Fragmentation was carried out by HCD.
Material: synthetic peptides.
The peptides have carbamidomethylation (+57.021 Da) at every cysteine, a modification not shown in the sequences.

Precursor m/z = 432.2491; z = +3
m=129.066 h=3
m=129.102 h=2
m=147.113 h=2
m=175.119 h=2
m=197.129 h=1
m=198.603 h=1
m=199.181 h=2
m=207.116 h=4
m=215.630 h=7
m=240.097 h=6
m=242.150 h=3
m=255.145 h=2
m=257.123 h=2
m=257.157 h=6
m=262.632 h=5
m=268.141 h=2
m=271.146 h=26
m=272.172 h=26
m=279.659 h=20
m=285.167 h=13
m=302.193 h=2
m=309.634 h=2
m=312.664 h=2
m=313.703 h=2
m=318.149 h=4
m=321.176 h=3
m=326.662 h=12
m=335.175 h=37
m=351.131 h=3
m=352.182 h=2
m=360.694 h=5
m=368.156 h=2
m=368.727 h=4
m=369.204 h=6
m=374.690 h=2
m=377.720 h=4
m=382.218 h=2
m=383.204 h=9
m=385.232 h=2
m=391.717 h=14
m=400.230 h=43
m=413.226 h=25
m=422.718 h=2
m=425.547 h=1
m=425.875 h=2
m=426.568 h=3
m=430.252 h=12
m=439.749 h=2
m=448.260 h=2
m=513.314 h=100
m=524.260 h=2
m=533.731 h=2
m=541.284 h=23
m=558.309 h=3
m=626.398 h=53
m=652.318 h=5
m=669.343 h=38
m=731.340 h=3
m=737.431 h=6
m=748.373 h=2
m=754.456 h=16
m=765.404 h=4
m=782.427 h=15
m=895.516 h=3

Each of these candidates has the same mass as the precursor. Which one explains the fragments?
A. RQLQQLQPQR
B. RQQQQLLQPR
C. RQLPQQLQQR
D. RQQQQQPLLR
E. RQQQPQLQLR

(B)
The b and y ions that match come to 5 for A, 18 for B, 2 for C, 11 for D and 7 for E.

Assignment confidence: 99%
Peak labels:
* 175.119 = y1
* 272.172 = y2
* 400.230 = y3
* 513.314 = y4
* 626.398 = y5
* 313.703 = y5++
* 754.456 = y6
* 285.167 = b2
* 413.226 = b3
* 207.116 = b3++
* 541.284 = b4
* 271.146 = b4++
* 669.343 = b5
* 335.175 = b5++
* 782.427 = b6
* 391.717 = b6++
* 895.516 = b7
* 448.260 = b7++
* 255.145 = y2-NH3
* 382.218 = y3-H2O
* 383.204 = y3-NH3
* 737.431 = y6-NH3
* 268.141 = b2-NH3
* 198.603 = b3-NH3++
* 524.260 = b4-NH3
* 262.632 = b4-NH3++
* 652.318 = b5-NH3
* 326.662 = b5-NH3++
* 765.404 = b6-NH3
* 439.749 = b7-NH3++
* 385.232 = a3
* 242.150 = QL internal
* 257.123 = QQ internal